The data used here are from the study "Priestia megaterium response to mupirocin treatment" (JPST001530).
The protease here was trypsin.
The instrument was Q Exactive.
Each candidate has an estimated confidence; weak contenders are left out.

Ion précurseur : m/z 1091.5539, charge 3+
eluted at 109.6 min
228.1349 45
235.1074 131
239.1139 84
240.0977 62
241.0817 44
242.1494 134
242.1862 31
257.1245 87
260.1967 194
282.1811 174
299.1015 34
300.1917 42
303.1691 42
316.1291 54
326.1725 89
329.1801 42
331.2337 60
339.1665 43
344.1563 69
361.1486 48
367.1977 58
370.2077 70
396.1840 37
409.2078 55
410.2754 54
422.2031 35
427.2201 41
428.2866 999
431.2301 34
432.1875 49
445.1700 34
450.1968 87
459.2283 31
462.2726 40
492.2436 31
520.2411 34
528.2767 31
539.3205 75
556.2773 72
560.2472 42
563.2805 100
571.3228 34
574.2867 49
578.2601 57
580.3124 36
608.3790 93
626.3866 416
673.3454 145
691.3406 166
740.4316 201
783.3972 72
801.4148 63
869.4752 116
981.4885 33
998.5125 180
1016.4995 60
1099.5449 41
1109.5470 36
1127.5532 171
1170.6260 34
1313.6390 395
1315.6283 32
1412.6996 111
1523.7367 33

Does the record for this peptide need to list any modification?
No modification to report.

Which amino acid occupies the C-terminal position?
K, lysine.

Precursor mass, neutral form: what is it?
3271.640 Da = 3 × (m/z − 1.00728).

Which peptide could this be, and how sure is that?
YAISGAQPVETFVGALQQVWEEENPTPALK (0.99)

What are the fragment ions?
internal QV 228.1349
b2+ 235.1074
internal LQ 242.1494
y2-H2O+ 242.1862
internal QQ 257.1245
y2+ 260.1967
internal PAL 282.1811
internal WE 316.1291
internal PVE 326.1725
internal AISG 329.1801
y3+ 331.2337
internal SGAQ 344.1563
internal PTPA 367.1977
internal LQQ 370.2077
y4-H2O+ 410.2754
internal PVET 427.2201
y4+ 428.2866
internal WEE 445.1700
b5+ 492.2436
b6+ 563.2805
internal PVETF 574.2867
y6-H2O+ 608.3790
y6+ 626.3866
b7+ 691.3406
y7+ 740.4316
y8+ 869.4752
y9-NH3+ 981.4885
y9+ 998.5125
b10+ 1016.4995
b11-H2O+ 1099.5449
y10-H2O+ 1109.5470
y10+ 1127.5532
y11+ 1313.6390
y12+ 1412.6996
y13-NH3+ 1523.7367

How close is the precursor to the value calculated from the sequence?
Calc. m/z 1091.5540, error -0.1 ppm.

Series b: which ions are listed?
b2, b5, b6, b7 and b10.

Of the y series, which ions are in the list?
y2, y3, y4, y6, y7, y8, y9, y10, y11 and y12.